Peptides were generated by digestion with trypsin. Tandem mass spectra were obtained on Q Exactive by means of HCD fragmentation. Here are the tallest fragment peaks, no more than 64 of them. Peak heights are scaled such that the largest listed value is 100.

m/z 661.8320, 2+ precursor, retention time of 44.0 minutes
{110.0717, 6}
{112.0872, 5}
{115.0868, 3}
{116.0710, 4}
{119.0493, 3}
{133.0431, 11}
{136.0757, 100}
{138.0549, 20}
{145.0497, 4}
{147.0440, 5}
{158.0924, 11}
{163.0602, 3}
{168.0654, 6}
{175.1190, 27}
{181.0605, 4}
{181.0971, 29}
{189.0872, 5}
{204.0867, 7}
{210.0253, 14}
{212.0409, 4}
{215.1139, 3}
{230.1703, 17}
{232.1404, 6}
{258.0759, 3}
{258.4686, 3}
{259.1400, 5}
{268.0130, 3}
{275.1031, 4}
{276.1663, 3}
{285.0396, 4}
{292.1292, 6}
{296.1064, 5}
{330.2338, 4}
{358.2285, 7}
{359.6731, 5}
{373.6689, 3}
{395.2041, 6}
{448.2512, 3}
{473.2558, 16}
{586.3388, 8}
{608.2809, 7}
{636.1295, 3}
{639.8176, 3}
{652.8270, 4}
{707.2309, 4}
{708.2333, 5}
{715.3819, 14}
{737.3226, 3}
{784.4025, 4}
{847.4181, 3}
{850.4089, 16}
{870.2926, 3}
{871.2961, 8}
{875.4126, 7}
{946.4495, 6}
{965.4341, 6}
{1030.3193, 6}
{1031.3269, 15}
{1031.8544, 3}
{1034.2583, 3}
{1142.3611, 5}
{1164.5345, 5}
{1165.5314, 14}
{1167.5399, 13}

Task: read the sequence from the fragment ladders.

Precursor (2+) at m/z 661.8320: neutral mass 1321.649 Da.

y series, read from the C-terminus, starting from water plus a proton (19.018):
y1 175.1190: +156.1012 = R
y2 276.1663: +101.0473 = T
y4 448.2512: +172.0849 = a gap, perhaps A + T
y5 608.2809: +160.0297 = C(+57.02)
y6 737.3226: +129.0417 = E
y7 850.4089: +113.0863 = L/I
y8 965.4341: +115.0252 = D
Remainder from the last y ion to MH+: 357.22 = Q with the terminal +229.16

The b series goes from the N-terminus, and its starting value is a proton (1.007):
b1 358.2285: +357.2212 = Q with the terminal +229.16
b2 473.2558: +115.0273 = D
b3 586.3388: +113.0830 = L/I
b4 715.3819: +129.0431 = E
b5 875.4126: +160.0307 = C(+57.02)
b6 946.4495: +71.0369 = A
Whole peptide (MH+, less water) minus the last b ion: 358.20 = a gap, left open

Across the two ladders, b 946.4495 to the complement of y 276.1663: 101.05 = T

Matched to (+229.16)-QDLEC(+57.02)ATTR, 1321.650 Da calc. These steps cannot tell L from I.

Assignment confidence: 99%
Explained peaks:
175.1190: y1
276.1663: y2
448.2512: y4
608.2809: y5
737.3226: y6
850.4089: y7
965.4341: y8
358.2285: b1
473.2558: b2
586.3388: b3
715.3819: b4
875.4126: b5
946.4495: b6
158.0924: y1-NH3
259.1400: y2-NH3
330.2338: a1
847.4181: a5
652.8270: precursor-H2O++
112.0872: Imm-R-NH3
133.0431: Imm-C(cam)
230.1703: intact tag